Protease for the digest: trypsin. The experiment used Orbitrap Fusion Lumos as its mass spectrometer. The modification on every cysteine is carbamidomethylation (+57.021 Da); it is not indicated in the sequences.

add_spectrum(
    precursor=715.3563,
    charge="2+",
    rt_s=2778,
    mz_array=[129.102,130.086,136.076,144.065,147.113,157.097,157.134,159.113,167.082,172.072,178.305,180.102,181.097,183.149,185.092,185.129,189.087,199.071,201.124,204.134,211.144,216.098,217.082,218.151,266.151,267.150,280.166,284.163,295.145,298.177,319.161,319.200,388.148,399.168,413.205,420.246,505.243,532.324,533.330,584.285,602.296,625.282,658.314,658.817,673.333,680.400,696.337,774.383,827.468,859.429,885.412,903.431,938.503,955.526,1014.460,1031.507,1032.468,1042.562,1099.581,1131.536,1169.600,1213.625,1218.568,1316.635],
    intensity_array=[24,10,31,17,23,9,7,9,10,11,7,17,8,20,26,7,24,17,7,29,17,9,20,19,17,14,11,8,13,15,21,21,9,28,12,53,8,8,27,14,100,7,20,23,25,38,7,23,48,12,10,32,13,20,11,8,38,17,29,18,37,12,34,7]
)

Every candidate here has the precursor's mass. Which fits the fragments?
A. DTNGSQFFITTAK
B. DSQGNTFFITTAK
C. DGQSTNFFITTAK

A, namely DTNGSQFFITTAK.

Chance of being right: 99%
Fragment assignments:
| m/z | ion |
|---|---|
| 129.102 | y1-H2O |
| 130.086 | y1-NH3 |
| 147.113 | y1 |
| 189.087 | a2 |
| 199.071 | b2-H2O |
| 201.124 | y2-NH3 |
| 217.082 | b2 |
| 218.151 | y2 |
| 319.200 | y3 |
| 388.148 | b4 |
| 420.246 | y4 |
| 533.330 | y5 |
| 680.400 | y6 |
| 827.468 | y7 |
| 938.503 | y8-NH3 |
| 955.526 | y8 |
| 1042.562 | y9 |
| 1099.581 | y10 |
| 1213.625 | y11 |